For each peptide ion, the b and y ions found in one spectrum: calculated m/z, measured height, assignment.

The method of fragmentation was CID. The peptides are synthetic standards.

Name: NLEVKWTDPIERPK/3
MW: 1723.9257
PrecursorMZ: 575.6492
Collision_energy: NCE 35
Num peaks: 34
228.134 10 b_2
244.166 2 y_2
265.158 1 y_4++
357.177 8 b_3
370.227 69 y_6++
385.713 1 b_6++
400.267 5 y_3
427.740 6 y_7++
436.237 1 b_7++
456.245 4 b_4
478.264 2 y_8++
493.751 6 b_8++
529.309 19 y_4
542.277 4 b_9++
571.304 1 y_9++
584.340 1 b_5
598.819 1 b_10++
635.351 11 y_10++
642.393 6 y_5
663.340 1 b_11++
684.885 30 y_11++
739.446 19 y_6
741.391 12 b_12++
749.407 100 y_12++
770.420 2 b_6
805.949 4 y_13++
854.473 3 y_7
871.467 2 b_7
955.521 1 y_8
986.494 23 b_8
1083.547 1 b_9
1141.600 1 y_9
1196.631 1 b_10
1325.674 1 b_11

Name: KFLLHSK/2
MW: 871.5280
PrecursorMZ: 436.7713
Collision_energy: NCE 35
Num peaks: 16
147.113 4 y_1
234.145 10 y_2
242.648 1 y_4++
276.171 6 b_2
299.190 1 y_5++
320.202 1 b_5++
363.719 6 b_6++
371.204 12 y_3
372.724 10 y_6++
389.255 3 b_3
484.288 10 y_4
502.339 5 b_4
597.372 38 y_5
639.398 14 b_5
726.430 19 b_6
744.440 100 y_6

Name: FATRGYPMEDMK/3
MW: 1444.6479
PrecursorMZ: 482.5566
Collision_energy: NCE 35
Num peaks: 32
147.113 2 y_1
197.094 1 y_3++
219.113 8 b_2
238.634 1 b_4++
267.145 1 b_5++
278.153 38 y_2
320.160 1 b_3
327.135 1 y_5++
348.677 14 b_6++
375.662 68 y_6++
393.180 3 y_3
397.203 15 b_7++
457.193 2 y_7++
462.723 8 b_8++
476.262 10 b_4
522.223 13 y_4
527.245 3 b_9++
533.283 2 b_5
563.755 2 y_9++
584.758 40 b_10++
614.278 100 y_10++
649.797 41 y_11++
650.278 41 b_11++
653.263 13 y_5
696.346 52 b_6
750.316 40 y_6
793.399 1 b_7
913.379 1 y_7
924.440 1 b_8
970.401 1 y_8
1053.482 1 b_9
1168.509 1 b_10

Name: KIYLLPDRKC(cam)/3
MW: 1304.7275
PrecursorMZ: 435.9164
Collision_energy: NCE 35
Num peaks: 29
179.048 6 y_1
203.128 1 b_3++
232.126 29 y_3++
242.186 2 b_2
259.670 1 b_4++
289.639 1 y_4++
307.143 1 y_2
316.213 1 b_5++
338.166 37 y_5++
364.739 1 b_6++
394.708 7 y_6++
405.250 1 b_3
422.252 1 b_7++
451.250 4 y_7++
463.245 4 y_3
500.303 1 b_8++
518.334 18 b_4
532.781 62 y_8++
564.350 10 b_9++
578.271 4 y_4
589.324 100 y_9++
631.418 11 b_5
675.324 46 y_5
728.471 1 b_6
788.408 4 y_6
843.497 4 b_7
901.492 2 y_7
999.599 1 b_8
1064.556 1 y_8

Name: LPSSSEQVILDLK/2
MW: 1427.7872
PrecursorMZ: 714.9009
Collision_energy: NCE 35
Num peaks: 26
211.144 2 b_2
260.197 18 y_2
298.176 3 b_3
375.224 9 y_3
385.208 4 b_4
472.240 5 b_5
479.284 1 y_8++
488.308 20 y_4
566.316 2 y_10++
601.283 24 b_6
601.392 24 y_5
609.832 5 y_11++
658.359 100 y_12++
700.460 10 y_6
729.341 2 b_7
828.410 20 b_8
828.519 20 y_7
941.494 12 b_9
957.562 13 y_8
1044.594 16 y_9
1054.578 6 b_10
1131.626 12 y_10
1169.605 36 b_11
1218.658 22 y_11
1282.689 6 b_12
1315.710 2 y_12